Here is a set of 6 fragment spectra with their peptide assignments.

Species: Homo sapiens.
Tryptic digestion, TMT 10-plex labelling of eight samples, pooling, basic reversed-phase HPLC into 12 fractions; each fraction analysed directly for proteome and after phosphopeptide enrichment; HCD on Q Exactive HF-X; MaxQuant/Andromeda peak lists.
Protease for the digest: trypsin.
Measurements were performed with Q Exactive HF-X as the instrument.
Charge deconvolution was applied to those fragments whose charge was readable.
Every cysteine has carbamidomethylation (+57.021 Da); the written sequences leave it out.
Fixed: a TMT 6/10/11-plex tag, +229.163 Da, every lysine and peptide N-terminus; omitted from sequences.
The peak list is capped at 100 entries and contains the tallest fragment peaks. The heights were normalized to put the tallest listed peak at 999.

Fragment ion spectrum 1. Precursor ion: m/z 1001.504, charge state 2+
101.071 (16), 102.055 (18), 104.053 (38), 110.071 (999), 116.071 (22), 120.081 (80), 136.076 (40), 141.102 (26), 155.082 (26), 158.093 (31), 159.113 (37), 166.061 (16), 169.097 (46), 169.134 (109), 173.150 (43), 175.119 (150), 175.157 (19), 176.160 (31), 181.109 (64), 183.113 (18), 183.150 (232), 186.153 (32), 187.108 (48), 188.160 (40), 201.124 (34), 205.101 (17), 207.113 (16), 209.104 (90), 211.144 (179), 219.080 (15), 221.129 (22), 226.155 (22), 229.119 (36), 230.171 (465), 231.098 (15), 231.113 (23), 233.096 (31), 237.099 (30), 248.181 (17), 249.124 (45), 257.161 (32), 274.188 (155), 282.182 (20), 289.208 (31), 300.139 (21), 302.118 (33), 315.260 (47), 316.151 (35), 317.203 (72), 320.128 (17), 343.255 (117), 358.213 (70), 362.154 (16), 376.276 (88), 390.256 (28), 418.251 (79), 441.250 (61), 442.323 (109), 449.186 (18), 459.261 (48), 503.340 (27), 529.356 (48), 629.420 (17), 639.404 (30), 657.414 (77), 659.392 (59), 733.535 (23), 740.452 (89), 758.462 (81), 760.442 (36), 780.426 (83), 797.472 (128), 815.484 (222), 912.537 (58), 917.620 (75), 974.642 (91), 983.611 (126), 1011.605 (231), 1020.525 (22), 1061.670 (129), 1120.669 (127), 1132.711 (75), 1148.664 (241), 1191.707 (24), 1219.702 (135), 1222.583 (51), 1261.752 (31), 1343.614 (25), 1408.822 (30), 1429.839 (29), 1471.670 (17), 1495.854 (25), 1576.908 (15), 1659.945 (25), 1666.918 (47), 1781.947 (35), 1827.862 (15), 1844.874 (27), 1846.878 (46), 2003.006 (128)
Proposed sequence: STLQTMESDIYTEVR
Confidence in the match: 90%
Also possible: none
Fragment annotation: 175.119: y1, 274.188: y2, 780.426: y6, 1343.614: y11, 1471.670: y12, 317.203: b1, 418.251: b2, 659.392: b4, 760.442: b5, 1020.525: b7, 1222.583: b9, 158.093: y1-NH3, 257.161: y2-NH3, 289.208: a1, 390.256: a2, 503.340: a3, 101.071: imm. Q, 102.055: imm. E, 104.053: imm. M, 136.076: imm. Y, 230.171: tag ion

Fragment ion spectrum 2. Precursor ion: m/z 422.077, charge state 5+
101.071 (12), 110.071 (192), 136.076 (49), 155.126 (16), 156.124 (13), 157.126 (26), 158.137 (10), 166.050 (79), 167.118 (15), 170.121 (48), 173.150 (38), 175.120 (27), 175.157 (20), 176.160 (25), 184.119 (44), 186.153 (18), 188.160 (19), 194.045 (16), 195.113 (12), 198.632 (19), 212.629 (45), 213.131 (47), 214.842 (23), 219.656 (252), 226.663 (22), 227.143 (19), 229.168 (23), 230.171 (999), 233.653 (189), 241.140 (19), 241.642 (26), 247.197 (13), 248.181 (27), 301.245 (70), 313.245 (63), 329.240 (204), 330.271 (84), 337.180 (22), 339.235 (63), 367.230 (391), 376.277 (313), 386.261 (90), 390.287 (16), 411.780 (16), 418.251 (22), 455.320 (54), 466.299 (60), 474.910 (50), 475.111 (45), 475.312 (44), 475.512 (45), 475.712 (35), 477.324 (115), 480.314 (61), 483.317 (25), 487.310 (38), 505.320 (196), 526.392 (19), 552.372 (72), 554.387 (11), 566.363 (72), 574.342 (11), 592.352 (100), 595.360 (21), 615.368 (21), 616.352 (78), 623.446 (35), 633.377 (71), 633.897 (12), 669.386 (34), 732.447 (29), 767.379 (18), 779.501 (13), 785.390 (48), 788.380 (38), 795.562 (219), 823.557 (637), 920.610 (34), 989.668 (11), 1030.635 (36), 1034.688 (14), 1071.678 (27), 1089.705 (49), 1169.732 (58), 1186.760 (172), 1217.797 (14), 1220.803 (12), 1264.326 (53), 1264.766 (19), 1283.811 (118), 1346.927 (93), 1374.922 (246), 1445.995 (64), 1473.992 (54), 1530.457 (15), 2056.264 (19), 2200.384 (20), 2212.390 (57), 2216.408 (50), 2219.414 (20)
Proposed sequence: VHKPPKVQEK
Confidence in the match: 99%
Also possible: none
Fragment annotation: 376.277: y1, 505.320: y2, 633.377: y3, 732.447: y4, 1089.705: y5, 1186.760: y6, 1283.811: y7, 329.240: b1, 466.299: b2, 233.653: b2²⁺, 823.557: b3, 920.610: b4, 1374.922: b6, 1473.992: b7, 487.310: y2-H2O, 615.368: y3-H2O, 616.352: y3-NH3, 1169.732: y6-NH3, 633.897: y7-NH3²⁺, 301.245: a1, 795.562: a3, 1346.927: a6, 1445.995: a7, 167.118: int(PP-CO), 195.113: int(PP), 455.320: int(KP), 552.372: int(KPP), 554.387: int(PKV), 779.501: int(PPKVQ), 101.071: imm. Q, 110.071: imm. H, 230.171: tag ion

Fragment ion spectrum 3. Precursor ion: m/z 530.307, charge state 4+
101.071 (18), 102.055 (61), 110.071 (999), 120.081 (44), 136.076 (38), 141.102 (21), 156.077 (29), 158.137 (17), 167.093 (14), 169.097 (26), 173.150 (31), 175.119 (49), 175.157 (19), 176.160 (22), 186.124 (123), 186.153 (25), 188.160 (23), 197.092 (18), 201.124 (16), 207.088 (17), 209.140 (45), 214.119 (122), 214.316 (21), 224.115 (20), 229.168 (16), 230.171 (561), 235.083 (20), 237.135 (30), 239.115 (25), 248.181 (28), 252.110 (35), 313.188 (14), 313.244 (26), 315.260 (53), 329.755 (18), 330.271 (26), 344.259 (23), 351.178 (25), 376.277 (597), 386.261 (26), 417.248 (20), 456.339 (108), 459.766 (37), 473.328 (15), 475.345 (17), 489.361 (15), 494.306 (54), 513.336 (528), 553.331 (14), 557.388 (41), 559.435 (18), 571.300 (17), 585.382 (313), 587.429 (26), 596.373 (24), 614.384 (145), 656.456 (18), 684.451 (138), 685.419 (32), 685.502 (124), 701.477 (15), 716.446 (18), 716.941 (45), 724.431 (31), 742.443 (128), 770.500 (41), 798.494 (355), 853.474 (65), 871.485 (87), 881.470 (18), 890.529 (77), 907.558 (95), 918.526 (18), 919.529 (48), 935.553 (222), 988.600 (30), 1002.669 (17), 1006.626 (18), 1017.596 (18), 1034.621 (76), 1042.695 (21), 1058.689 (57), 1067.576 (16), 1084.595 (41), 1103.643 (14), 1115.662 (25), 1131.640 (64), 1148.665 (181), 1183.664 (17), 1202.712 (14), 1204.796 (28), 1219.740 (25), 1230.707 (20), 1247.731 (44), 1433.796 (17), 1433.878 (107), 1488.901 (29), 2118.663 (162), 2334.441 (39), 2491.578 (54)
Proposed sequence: ILEVNHVNVEGATHK
Confidence in the match: 99%
Also possible: none
Fragment annotation: 376.277: y1, 513.336: y2, 614.384: y3, 685.419: y4, 742.443: y5, 871.485: y6, 1084.595: y8, 1183.664: y9, 456.339: b2, 585.382: b3, 684.451: b4, 798.494: b5, 935.553: b6, 1034.621: b7, 1148.665: b8, 1247.731: b9, 1433.796: b11, 596.373: y3-H2O, 724.431: y5-H2O, 853.474: y6-H2O, 1067.576: y8-NH3, 918.526: b6-NH3, 459.766: b6-NH3²⁺, 1017.596: b7-NH3, 1131.640: b8-NH3, 1230.707: b9-NH3, 315.260: a1, 557.388: a3, 656.456: a4, 770.500: a5, 907.558: a6, 1006.626: a7, 1219.740: a9, 186.124: int(VN-CO), 209.140: int(HV-CO), 214.119: int(VN), 224.115: int(NH-CO), 237.135: int(HV), 239.115: int(TH), 252.110: int(NH), 313.188: int(VNV), 351.178: int(VNH), 102.055: imm. E, 110.071: imm. H, 230.171: tag ion

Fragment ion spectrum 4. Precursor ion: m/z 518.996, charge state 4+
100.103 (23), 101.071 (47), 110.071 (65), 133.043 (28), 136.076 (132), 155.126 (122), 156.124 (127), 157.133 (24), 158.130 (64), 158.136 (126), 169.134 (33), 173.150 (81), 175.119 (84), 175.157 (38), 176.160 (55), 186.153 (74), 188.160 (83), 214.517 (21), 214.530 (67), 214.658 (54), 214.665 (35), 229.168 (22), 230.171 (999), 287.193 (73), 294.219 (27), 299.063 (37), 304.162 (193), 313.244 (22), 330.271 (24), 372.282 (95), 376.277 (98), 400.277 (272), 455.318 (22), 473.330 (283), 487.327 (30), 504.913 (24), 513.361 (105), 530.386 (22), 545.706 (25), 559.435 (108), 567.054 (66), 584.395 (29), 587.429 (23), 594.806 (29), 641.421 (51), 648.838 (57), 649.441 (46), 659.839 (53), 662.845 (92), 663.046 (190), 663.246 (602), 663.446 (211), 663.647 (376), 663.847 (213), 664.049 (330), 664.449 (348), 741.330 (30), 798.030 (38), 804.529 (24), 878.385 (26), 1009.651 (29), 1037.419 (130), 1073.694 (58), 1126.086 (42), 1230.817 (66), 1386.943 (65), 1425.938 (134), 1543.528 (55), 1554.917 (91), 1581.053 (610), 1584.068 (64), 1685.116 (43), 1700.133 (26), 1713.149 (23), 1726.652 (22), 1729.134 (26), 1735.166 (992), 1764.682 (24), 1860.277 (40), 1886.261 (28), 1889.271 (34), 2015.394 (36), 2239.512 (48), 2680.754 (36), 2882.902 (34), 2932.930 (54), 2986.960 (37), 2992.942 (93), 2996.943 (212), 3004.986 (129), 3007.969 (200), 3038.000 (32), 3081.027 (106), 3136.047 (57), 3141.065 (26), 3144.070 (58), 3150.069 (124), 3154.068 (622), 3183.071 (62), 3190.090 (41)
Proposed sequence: GLLQAYCCHNHADER
Confidence in the match: 90%
Also possible: none
Fragment annotation: 175.119: y1, 304.162: y2, 741.330: y6, 878.385: y7, 287.193: b1, 400.277: b2, 513.361: b3, 641.421: b4, 372.282: a2, 101.071: imm. Q, 110.071: imm. H, 133.043: imm. C(cam), 136.076: imm. Y, 230.171: tag ion

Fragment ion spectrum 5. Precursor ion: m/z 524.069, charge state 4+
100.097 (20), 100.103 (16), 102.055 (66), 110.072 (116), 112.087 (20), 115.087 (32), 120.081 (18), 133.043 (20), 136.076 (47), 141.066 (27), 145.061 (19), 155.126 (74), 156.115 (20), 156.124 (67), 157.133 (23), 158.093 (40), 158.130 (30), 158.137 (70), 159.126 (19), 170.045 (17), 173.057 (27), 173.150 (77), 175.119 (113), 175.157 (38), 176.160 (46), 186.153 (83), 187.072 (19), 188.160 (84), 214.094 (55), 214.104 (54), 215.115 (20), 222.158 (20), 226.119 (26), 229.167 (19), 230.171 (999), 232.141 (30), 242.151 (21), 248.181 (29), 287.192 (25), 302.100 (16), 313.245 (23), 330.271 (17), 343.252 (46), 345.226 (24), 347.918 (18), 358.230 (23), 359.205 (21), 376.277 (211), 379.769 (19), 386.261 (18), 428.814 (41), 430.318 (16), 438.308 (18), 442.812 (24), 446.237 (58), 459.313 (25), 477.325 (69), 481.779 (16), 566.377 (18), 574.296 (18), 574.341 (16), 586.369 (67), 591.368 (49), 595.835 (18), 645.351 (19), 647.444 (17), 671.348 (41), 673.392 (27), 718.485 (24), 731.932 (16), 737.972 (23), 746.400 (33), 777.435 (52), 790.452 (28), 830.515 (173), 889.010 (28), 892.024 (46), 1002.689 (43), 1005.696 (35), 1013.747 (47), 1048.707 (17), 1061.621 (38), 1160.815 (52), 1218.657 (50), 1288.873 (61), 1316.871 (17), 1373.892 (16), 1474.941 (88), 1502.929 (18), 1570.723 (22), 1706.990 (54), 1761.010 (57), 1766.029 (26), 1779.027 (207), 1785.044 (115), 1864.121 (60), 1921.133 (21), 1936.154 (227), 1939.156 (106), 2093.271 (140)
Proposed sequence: GAKDCVEAAKK
Confidence in the match: 90%
Also possible: none
Fragment annotation: 376.277: y1, 438.308: y4²⁺, 287.192: b1, 358.230: b2, 830.515: b4, 1218.657: b7, 645.351: b8²⁺, 2093.271: precursor, 102.055: imm. E, 133.043: imm. C(cam), 230.171: tag ion

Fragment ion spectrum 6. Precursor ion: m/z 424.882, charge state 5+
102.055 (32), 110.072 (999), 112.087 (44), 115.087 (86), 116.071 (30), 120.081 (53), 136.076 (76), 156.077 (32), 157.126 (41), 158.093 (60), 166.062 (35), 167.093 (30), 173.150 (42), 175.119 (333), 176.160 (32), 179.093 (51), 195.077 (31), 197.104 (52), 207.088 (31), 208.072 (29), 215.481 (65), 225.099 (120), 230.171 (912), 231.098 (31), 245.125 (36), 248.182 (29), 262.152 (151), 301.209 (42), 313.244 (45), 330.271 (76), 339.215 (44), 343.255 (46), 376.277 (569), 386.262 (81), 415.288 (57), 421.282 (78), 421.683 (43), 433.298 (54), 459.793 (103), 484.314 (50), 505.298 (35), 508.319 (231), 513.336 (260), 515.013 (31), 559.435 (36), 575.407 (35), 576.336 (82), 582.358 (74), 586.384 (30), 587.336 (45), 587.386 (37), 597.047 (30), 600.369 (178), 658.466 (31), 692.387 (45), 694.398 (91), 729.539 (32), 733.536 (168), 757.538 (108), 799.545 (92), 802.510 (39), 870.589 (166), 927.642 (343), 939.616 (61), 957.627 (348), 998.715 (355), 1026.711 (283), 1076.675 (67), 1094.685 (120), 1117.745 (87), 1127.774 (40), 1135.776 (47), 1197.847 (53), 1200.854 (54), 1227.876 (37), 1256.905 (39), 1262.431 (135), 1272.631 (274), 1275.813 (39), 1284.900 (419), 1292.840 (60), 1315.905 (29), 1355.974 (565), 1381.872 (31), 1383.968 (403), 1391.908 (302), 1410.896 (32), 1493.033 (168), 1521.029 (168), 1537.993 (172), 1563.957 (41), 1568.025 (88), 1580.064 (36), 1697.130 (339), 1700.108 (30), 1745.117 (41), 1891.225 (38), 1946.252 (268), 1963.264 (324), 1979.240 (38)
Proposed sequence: AVLKGVHSHKK
Confidence in the match: 90%
Also possible: none
Fragment annotation: 376.277: y1, 733.536: y2, 870.589: y3, 957.627: y4, 1094.685: y5, 301.209: b1, 927.642: b5, 1026.711: b6, 1745.117: b10, 939.616: y4-H2O, 1076.675: y5-H2O, 998.715: a6, 421.282: precursor-H2O⁵⁺, 582.358: int(SHK), 110.072: imm. H, 230.171: tag ion